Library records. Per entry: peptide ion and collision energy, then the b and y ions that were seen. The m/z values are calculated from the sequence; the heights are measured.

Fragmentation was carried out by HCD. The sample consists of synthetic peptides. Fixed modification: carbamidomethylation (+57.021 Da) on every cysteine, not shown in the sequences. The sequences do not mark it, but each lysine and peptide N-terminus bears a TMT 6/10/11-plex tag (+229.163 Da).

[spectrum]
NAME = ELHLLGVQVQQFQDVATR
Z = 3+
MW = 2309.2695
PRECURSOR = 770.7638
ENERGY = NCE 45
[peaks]
175.119 = 589 [y1]
276.167 = 50 [y2]
305.182 = 909 [b3++]
347.204 = 90 [y3]
359.213 = 420 [b1]
361.724 = 290 [b4++]
418.266 = 70 [b5++]
446.272 = 340 [y4]
446.776 = 270 [b6++]
472.297 = 859 [b2]
496.311 = 10 [b7++]
560.340 = 20 [b8++]
561.299 = 80 [y5]
609.356 = 999 [b3]
689.358 = 50 [y6]
722.440 = 200 [b4]
835.524 = 60 [b5]
836.426 = 70 [y7]
892.545 = 90 [b6]
964.485 = 40 [y8]
991.614 = 20 [b7]
1092.543 = 50 [y9]
1191.612 = 30 [y10]
1319.670 = 20 [y11]

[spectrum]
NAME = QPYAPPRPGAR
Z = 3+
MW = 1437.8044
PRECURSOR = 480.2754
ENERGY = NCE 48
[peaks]
175.119 = 230 [y1]
200.619 = 10 [y4++]
246.156 = 10 [y2]
303.178 = 20 [y3]
327.196 = 20 [y6++]
358.229 = 999 [b1]
375.722 = 120 [y7++]
400.230 = 300 [y4]
411.241 = 40 [y8++]
455.282 = 70 [b2]
492.772 = 20 [y9++]
541.299 = 120 [y10++]
618.345 = 160 [b3]
653.384 = 10 [y6]
689.382 = 70 [b4]
750.437 = 30 [y7]

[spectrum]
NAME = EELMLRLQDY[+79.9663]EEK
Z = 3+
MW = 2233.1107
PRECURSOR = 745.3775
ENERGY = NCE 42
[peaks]
253.163 = 250 [y2++]
359.213 = 450 [b1]
376.276 = 999 [y1]
488.255 = 699 [b2]
501.286 = 500 [b6++]
505.318 = 420 [y2]
557.828 = 40 [b7++]
601.339 = 819 [b3]
621.858 = 190 [b8++]
634.361 = 260 [y3]
679.371 = 829 [b9++]
732.380 = 869 [b4]
845.464 = 350 [b5]
865.407 = 70 [b11++]
873.939 = 60 [y11++]
877.391 = 320 [y4]
992.418 = 130 [y5]
1001.565 = 40 [b6]

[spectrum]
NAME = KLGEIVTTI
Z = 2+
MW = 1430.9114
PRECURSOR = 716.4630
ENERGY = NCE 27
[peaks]
233.150 = 130 [y2]
334.197 = 60 [y3]
433.266 = 10 [y4]
443.792 = 120 [b4++]
500.334 = 310 [b5++]
549.868 = 949 [b6++]
587.428 = 30 [b1]
600.392 = 999 [b7++]
650.916 = 819 [b8++]
700.512 = 20 [b2]
886.576 = 30 [b4]
999.660 = 70 [b5]
1098.729 = 120 [b6]
1199.776 = 50 [b7]

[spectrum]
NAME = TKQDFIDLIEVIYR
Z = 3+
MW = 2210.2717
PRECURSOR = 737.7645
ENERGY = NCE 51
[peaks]
175.119 = 549 [y1]
331.218 = 130 [b1]
338.182 = 130 [y2]
344.742 = 40 [b2++]
408.771 = 70 [b3++]
451.266 = 70 [y3]
466.284 = 999 [b4++]
539.818 = 190 [b5++]
550.335 = 170 [y4]
596.361 = 70 [b6++]
653.874 = 609 [b7++]
679.377 = 70 [y5]
688.476 = 20 [b2]
710.416 = 20 [b8++]
792.461 = 40 [y6]
905.545 = 120 [y7]
931.561 = 70 [b4]
1020.572 = 30 [y8]
1078.630 = 30 [b5]
1280.725 = 20 [y10]
1306.741 = 30 [b7]

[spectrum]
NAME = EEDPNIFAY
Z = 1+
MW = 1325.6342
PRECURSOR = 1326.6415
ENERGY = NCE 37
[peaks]
359.213 = 180 [b1]
488.255 = 190 [b2]
603.282 = 999 [b3]
700.335 = 40 [b4]
814.378 = 360 [b5]
927.462 = 80 [b6]
1074.531 = 40 [b7]

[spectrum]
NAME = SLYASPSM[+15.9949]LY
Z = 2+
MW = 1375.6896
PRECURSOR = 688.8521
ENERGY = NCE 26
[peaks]
182.081 = 30 [y1]
295.165 = 160 [y2]
430.286 = 30 [b2]
442.201 = 30 [y3]
593.350 = 80 [b3]
626.285 = 180 [y5]
664.387 = 320 [b4]
713.317 = 40 [y6]
751.419 = 999 [b5]
935.504 = 190 [b7]
1082.539 = 529 [b8]
1195.623 = 40 [b9]

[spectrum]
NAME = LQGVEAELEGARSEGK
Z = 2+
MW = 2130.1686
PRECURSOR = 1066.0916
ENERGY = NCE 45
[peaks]
343.254 = 999 [b1]
376.276 = 340 [y1]
433.297 = 410 [y2]
471.313 = 699 [b2]
528.334 = 699 [b3]
562.340 = 120 [y3]
627.403 = 360 [b4]
649.372 = 250 [y4]
756.445 = 480 [b5]
805.473 = 70 [y5]
827.482 = 240 [b6]
876.510 = 40 [y6]
933.531 = 340 [y7]
956.525 = 300 [b7]
1062.574 = 50 [y8]
1069.609 = 90 [b8]
1175.658 = 160 [y9]
1198.652 = 100 [b9]
1255.673 = 40 [b10]
1326.710 = 40 [b11]
1375.738 = 120 [y11]
1660.870 = 50 [y14]

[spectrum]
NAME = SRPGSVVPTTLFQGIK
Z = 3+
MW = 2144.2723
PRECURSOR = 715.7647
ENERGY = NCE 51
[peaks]
237.155 = 50 [b2++]
314.192 = 50 [b4++]
317.202 = 160 [b1]
357.708 = 380 [b5++]
376.276 = 999 [y1]
407.243 = 260 [b6++]
456.777 = 270 [b7++]
473.303 = 230 [b2]
489.360 = 170 [y2]
505.303 = 150 [b8++]
546.381 = 500 [y3]
555.827 = 80 [b9++]
606.351 = 30 [b10++]
627.378 = 60 [b4]
674.440 = 110 [y4]
714.410 = 210 [b5]
800.456 = 20 [b13++]
813.478 = 290 [b6]
821.508 = 60 [y5]
912.546 = 190 [b7]
934.592 = 10 [y6]
1110.647 = 20 [b9]
1211.695 = 10 [b10]

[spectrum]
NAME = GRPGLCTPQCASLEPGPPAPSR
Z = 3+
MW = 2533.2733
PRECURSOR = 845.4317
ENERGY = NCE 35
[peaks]
175.119 = 60 [y1]
222.150 = 10 [b2++]
264.150 = 20 [y5++]
287.192 = 10 [b1]
312.677 = 140 [y6++]
359.204 = 110 [y3]
389.714 = 40 [y8++]
430.241 = 30 [y4]
435.745 = 40 [b6++]
443.293 = 60 [b2]
486.268 = 70 [b7++]
527.294 = 150 [y5]
534.795 = 20 [b8++]
598.824 = 150 [b9++]
624.346 = 130 [y6]
669.827 = 10 [y13++]
678.839 = 210 [b10++]
681.368 = 120 [y7]
710.451 = 10 [b5]
714.358 = 180 [b11++]
757.874 = 280 [b12++]
778.421 = 999 [y8]
814.416 = 80 [b13++]
878.937 = 190 [b14++]
907.463 = 120 [y9]
955.974 = 40 [b16++]
971.529 = 70 [b7]
1004.501 = 10 [b17++]
1020.547 = 90 [y10]
1107.579 = 160 [y11]
1178.616 = 120 [y12]
1180.588 = 30 [b21++]
1196.641 = 40 [b9]
1338.647 = 110 [y13]
1356.671 = 10 [b10]
1427.708 = 10 [b11]
1466.706 = 30 [y14]
1514.740 = 20 [b12]
1563.758 = 90 [y15]
1627.825 = 10 [b13]
1756.867 = 40 [b14]